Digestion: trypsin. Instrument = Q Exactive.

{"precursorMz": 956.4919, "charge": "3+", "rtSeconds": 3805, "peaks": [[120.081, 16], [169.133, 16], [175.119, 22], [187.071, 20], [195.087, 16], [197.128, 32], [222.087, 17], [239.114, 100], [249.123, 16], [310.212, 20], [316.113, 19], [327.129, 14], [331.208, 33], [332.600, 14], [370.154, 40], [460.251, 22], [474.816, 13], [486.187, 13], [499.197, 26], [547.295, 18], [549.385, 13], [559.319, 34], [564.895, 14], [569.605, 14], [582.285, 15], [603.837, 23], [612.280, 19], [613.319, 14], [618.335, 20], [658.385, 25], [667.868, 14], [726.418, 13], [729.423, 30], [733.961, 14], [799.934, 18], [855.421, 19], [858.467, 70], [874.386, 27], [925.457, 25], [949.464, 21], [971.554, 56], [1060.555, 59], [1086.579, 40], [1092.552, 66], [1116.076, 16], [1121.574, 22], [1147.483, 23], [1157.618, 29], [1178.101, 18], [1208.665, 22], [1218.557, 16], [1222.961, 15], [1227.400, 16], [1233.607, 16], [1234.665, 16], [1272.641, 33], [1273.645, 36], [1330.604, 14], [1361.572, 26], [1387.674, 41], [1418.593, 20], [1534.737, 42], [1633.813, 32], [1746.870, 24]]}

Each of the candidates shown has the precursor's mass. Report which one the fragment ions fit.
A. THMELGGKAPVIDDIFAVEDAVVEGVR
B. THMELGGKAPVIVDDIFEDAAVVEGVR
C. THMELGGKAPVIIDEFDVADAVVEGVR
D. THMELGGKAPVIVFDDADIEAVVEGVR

THMELGGKAPVIVFDDADIEAVVEGVR, candidate D. b and y ions matched to peaks: 15 for A, 16 for B, 15 for C and 21 for D.

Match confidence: 99%
Annotation: 239.114: b2; 858.467: y8; 971.554: y9; 1534.737: y14; 1387.674: y13; 370.154: b3; 1086.579: y10; 1273.645: y12 M+1; 559.319: y5; 1272.641: y12; 331.208: y3; 1633.813: y15; 197.128: internal-PV; 729.423: y7; 1157.618: y11; 499.197: b4; 658.385: y6; 925.457: b9; 175.119: y1; 1121.574: b11; 460.251: y4; 310.212: internal-PVI; 187.071: internal-DA; 612.280: b5; 120.081: imm(F); 1234.665: b12; 169.133: internal-PV-CO